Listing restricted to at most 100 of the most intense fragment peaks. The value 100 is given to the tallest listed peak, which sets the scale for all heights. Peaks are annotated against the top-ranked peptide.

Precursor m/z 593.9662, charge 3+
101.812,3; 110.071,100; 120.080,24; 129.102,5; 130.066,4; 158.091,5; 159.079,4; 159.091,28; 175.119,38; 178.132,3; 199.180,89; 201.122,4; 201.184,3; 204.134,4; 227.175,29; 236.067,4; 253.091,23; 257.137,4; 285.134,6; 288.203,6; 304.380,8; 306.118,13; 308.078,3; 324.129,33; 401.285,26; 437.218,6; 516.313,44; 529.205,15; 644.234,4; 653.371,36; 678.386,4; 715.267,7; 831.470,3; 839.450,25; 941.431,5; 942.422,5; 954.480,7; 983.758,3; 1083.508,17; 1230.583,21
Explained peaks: 175.119 y1 +R | 288.203 y2 +L | 401.285 y3 +I | 516.313 y4 +D | 653.371 y5 +H | 839.450 y6 +W | 954.480 y7 +D | 1083.508 y8 +E | 1230.583 y9 +F | 227.175 b2 +LL | 941.431 b8 | 158.091 y1-NH3 | 199.180 a2 | 253.091 internal-DH | 257.137 internal-HF-CO | 285.134 internal-HF | 324.129 internal-ADH | 529.205 internal-DHFE | 110.071 imm. H | 120.080 imm. F | 159.091 imm. W
ID: LLADHFEDWHDILR (prob. 99%)
Modified residues: none
Formula: C82H118N22O23
Calculated mass: 1778.8740 Da
Intensity explained: 87%
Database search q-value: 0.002
Stretches of unproven order: A3-H5

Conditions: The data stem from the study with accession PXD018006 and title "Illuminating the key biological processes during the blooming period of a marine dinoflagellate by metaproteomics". Taxonomy: Prorocentrum donghaiense. Recorded for this sample: material: cells (field phytoplankton); setting: coastal sea, dinoflagellate bloom area; extract: tryptic peptides, high-pH reversed-phase fraction. enzyme=trypsin. Instrument and fragmentation method: Q Exactive HF, HCD.